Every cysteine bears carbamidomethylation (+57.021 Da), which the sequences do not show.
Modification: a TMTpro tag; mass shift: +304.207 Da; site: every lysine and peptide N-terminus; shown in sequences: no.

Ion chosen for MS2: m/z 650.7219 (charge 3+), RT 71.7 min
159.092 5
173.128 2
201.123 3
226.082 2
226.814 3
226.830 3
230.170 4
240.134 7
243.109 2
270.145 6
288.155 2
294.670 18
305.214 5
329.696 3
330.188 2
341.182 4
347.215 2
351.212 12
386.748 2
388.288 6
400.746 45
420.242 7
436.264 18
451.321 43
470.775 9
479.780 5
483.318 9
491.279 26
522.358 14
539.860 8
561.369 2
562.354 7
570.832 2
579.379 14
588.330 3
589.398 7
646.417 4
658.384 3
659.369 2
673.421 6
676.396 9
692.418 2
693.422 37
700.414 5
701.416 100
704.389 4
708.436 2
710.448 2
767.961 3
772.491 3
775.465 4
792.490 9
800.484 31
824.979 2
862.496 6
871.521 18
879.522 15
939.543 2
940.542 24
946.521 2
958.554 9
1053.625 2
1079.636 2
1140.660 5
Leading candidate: DAPLVASLSVNQK
Estimated probability: 99%
Close rivals: none found
Chemical formula: C74[13C]14H150N18[15N]4O26
Theoretical neutral mass: 1949.1443 Da
Explained intensity: 65%
Cleavages seen: 12 of 12
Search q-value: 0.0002
Measured neutral mass: 1949.144 Da
Residues whose order the peaks leave open: none
Interpreted peaks:
451.321 → y1
579.379 → y2
693.422 → y3
347.215 → y3 2+
792.490 → y4
879.522 → y5
1079.636 → y7
420.242 → b1
491.279 → b2
588.330 → b3
701.416 → b4
800.484 → b5
871.521 → b6
958.554 → b7
561.369 → y2-H2O
562.354 → y2-NH3
676.396 → y3-NH3
775.465 → y4-NH3
862.496 → y5-NH3
940.542 → b7-H2O
1053.625 → b8-H2O
1140.660 → b9-H2O
673.421 → a4
772.491 → a5
173.128 → int. SL-CO
201.123 → int. SL
243.109 → int. NQ
270.145 → int. SLS-H2O
288.155 → int. SLS
305.214 → intact tag

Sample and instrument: enzyme=trypsin. The mass spectrometer used for acquisition was Orbitrap Fusion Lumos.